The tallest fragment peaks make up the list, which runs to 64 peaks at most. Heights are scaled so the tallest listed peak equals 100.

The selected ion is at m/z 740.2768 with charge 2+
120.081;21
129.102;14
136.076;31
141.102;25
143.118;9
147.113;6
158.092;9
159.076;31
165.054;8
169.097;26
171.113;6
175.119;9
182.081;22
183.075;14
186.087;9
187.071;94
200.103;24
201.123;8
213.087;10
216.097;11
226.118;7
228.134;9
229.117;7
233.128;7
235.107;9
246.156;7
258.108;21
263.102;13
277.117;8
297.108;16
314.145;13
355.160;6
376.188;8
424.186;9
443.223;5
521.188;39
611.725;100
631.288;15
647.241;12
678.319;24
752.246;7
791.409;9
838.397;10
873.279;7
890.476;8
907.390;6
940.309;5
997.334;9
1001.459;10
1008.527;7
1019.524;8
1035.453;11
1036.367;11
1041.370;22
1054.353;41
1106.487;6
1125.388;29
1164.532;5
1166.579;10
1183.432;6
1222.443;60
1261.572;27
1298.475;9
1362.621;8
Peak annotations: 182.081 [y1] | 297.108 [y2] | 752.246 [y7] | 940.309 [y9] | 997.334 [y10] | 1054.353 [y11] | 1125.388 [y12] | 1222.443 [y13] | 187.071 [b2] | 258.108 [b3] | 355.160 [b4] | 1036.367 [b13] | 1183.432 [b14] | 1298.475 [b15] | 159.076 [a2] | 186.087 [int. AGG] | 226.118 [int. PAG] | 120.081 [immonium F] | 136.076 [immonium Y]
Top candidate: DAAPAGGGMGGGDFDY plus a sodium ion in place of a proton (+21.982 Da), site not determined [fairly confident, 90%]
Neutral mass: 1478.539 Da

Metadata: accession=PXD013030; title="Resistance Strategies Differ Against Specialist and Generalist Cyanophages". Recorded for this sample: organism: Synechococcus; treatment: cyanophage infection. The proteins had been digested by trypsin. Run on Q Exactive, fragmented with HCD.